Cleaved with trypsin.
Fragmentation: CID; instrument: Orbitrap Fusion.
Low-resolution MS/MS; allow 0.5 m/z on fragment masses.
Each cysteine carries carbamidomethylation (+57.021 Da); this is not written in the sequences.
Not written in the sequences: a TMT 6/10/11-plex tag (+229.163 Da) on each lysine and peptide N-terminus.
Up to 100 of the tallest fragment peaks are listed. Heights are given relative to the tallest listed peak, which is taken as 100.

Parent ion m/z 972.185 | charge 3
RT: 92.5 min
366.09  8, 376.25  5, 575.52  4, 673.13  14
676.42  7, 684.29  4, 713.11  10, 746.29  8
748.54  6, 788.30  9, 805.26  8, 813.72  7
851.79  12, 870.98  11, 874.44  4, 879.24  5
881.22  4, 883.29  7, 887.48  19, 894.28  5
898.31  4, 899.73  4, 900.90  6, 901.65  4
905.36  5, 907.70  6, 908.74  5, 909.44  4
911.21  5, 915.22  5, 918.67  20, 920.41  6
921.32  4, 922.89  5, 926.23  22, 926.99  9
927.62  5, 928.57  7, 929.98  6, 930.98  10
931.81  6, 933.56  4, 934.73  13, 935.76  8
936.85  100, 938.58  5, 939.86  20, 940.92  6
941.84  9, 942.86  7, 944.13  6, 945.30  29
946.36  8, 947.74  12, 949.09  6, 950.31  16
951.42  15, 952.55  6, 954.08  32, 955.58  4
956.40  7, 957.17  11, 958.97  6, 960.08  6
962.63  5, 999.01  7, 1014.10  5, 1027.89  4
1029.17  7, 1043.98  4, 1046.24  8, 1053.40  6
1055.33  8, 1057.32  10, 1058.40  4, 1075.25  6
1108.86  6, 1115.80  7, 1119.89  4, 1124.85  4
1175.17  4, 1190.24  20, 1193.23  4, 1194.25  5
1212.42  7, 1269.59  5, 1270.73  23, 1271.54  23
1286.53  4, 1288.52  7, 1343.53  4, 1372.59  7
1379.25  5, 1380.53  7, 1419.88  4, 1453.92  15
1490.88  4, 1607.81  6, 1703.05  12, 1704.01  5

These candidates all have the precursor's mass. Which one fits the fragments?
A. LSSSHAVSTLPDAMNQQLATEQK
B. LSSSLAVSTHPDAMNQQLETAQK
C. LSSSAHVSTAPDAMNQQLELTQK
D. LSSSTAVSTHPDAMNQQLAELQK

Chosen: B (LSSSLAVSTHPDAMNQQLETAQK).

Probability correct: 0.99
What each peak is:
y1: 376.25
y3: 575.52
y4: 676.42
b12^2: 713.11
b13^2: 748.54
y13^2: 851.79
b15^2: 870.98
b7: 887.48
y6: 918.67
b16-H2O^2: 926.23
b17^2: 999.01
y17-H2O^2 or b18^2: 1055.33
y10: 1419.88
y11: 1490.88
y13: 1703.05
y13 13C: 1704.01